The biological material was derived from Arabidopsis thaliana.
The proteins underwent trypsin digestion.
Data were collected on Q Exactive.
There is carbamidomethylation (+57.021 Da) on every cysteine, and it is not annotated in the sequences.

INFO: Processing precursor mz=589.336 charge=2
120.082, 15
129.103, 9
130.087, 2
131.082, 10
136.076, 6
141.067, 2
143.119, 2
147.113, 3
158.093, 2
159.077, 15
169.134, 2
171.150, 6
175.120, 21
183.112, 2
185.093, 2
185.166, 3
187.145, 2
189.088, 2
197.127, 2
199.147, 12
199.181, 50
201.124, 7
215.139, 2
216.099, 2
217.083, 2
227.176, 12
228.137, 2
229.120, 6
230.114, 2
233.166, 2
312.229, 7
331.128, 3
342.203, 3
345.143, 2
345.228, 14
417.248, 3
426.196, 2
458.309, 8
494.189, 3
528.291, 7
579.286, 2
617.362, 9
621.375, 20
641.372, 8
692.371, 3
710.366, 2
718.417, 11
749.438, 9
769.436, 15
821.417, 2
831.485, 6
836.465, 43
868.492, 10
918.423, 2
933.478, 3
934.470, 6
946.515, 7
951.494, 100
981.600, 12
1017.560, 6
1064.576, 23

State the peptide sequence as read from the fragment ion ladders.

The precursor ion (m/z 589.336, charge 2+) has a neutral mass of 1176.657 Da.

With water plus a proton (19.018) as the starting point, the y ladder from the C-terminus reads:
y1 175.120: +156.102 = R
y3 345.228: +170.108 = a gap that could be A + V, or G + L/I
y4 458.309: +113.081 = L/I
y5 621.375: +163.066 = Y
y6 749.438: +128.063 = Q
y7 836.465: +87.027 = S
y8 951.494: +115.029 = D
y9 1064.576: +113.082 = L/I
End of the y ladder to MH+: 113.09 = L/I

With a proton (1.007) as the starting point, the b ladder from the N-terminus reads:
b2 227.176: +226.169 = maybe L/I + L/I
b3 342.203: +115.027 = D

The steps fix LLDSQYL{170.108}R, where a mass stands for residues that they leave open. Leu and Ile weigh the same, so both are written L.

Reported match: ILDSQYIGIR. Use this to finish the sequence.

- GI: calculated 170.106, observed 170.108
Whole peptide: calculated 1176.650 Da, measured 1176.657.

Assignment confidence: firm
Peak labels: 175.120 (y1 +R), 345.228 (y3 +GI), 458.309 (y4 +I), 621.375 (y5 +Y), 749.438 (y6 +Q), 836.465 (y7 +S), 951.494 (y8 +D), 1064.576 (y9 +L), 227.176 (b2 +IL), 342.203 (b3 +D), 158.093 (y1-NH3), 933.478 (y8-H2O), 934.470 (y8-NH3), 199.181 (a2), 201.124 (LD-CO internal), 216.099 (SQ internal), 229.120 (LD internal), 331.128 (DSQ internal), 494.189 (DSQY internal), 136.076 (Imm-Y)